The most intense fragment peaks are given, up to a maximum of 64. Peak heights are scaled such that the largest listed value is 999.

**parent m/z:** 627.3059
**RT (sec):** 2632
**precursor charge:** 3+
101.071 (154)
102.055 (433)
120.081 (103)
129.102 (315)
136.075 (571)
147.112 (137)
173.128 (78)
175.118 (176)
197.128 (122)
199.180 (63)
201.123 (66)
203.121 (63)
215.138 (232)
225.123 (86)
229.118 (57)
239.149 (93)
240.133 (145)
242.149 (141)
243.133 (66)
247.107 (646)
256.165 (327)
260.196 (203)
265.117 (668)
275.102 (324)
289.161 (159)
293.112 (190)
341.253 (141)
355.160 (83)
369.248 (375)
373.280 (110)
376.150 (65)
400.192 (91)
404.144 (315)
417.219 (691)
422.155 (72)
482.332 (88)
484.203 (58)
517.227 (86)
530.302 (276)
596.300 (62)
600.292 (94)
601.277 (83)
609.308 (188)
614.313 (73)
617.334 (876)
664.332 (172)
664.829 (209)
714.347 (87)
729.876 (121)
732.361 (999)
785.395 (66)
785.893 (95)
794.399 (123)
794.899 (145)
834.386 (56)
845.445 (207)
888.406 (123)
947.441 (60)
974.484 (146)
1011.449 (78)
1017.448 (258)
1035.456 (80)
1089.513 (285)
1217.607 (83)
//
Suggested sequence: no reliable match

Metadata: Sample: Actinia fragacea. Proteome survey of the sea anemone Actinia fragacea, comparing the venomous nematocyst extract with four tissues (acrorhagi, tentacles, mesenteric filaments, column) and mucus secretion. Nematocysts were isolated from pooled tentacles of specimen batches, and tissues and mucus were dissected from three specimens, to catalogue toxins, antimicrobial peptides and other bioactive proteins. Sample details: material: nematocysts; extract: SDT buffer protein extract, trypsin digest. The protein sample was treated with trypsin for digestion. Instrument for these spectra: Q Exactive HF.